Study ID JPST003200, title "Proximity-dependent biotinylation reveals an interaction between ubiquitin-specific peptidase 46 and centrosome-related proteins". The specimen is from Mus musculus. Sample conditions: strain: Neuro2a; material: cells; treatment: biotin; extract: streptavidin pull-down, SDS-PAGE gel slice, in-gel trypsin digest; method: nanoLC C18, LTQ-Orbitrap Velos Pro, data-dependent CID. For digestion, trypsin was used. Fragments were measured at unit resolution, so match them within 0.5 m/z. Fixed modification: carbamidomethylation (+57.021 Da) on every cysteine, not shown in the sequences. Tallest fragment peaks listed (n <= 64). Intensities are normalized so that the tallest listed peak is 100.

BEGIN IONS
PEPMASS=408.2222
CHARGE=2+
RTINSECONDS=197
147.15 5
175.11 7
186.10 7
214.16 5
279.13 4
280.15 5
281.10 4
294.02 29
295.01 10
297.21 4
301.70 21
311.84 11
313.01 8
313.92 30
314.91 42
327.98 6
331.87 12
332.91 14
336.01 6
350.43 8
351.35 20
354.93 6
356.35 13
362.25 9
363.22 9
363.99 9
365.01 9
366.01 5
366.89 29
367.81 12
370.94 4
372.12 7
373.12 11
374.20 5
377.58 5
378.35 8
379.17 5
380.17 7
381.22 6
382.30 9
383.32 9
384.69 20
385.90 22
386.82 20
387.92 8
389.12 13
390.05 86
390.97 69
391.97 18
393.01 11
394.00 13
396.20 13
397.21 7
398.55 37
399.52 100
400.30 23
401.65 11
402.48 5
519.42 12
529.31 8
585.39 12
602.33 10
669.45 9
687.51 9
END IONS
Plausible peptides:
1. QGQIQNK: very likely
Modified residues: none
Theoretical neutral mass: 814.4297 Da
Error: +0.2 ppm
Explained intensity: 16%
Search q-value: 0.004
Taxon: Mus musculus
Peak annotations:
  147.15 y(1)+
  389.12 y(3)+
  687.51 y(6)+
  186.10 b(2)+
  669.45 b(6)+
  372.12 y(3)-NH3+
  297.21 b(3)-NH3+
  399.52 prec-H2O++